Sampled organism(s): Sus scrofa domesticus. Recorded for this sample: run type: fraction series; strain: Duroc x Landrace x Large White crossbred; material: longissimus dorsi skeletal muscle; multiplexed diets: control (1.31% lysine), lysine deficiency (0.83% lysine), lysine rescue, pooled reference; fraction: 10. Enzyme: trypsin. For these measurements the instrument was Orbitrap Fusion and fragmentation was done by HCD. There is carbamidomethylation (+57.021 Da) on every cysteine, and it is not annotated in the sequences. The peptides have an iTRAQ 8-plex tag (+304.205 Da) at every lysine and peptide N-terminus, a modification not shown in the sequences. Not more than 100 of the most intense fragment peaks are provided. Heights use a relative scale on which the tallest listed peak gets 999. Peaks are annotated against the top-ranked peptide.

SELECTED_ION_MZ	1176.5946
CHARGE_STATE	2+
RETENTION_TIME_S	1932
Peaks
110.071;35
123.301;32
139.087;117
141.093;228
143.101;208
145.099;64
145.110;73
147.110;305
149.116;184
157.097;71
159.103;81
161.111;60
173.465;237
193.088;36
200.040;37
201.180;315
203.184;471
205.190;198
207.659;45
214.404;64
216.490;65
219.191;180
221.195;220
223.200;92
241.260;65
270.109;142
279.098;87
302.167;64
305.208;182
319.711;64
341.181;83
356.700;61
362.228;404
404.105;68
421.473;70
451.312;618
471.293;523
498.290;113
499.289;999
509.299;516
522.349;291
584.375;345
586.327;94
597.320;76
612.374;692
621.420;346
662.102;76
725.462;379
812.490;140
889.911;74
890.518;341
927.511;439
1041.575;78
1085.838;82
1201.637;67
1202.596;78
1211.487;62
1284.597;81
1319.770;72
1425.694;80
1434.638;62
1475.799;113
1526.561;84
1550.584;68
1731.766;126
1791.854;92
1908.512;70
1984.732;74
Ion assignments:
y(1) +K: 451.312
y(2) +A: 522.349
y(3) +V: 621.420
y(6) +PGD: 890.518
b(1) +G: 362.228
b(2) +H: 499.289
b(3) +I: 612.374
b(4) +I: 725.462
b(5) +S: 812.490
b(6) +D: 927.511
b(8) +GG: 1041.575
b(14): 1731.766
a(2): 471.293
a(3): 584.375
PGD internal: 270.109
imm(H): 110.071
tag ion: 305.208
Best candidate: GHIISDGGCTCPGDVAK
Conf.: 0.99
Alternatives: nothing close
Mods: only the fixed ones | Calculated monoisotopic mass: 2351.1823 Da | Precursor error: -3.3 ppm | Intensity explained: 50% | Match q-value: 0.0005 | Measured neutral mass: 2351.175 Da | Order not fixed by the main ion series: C9-C11, P12-D14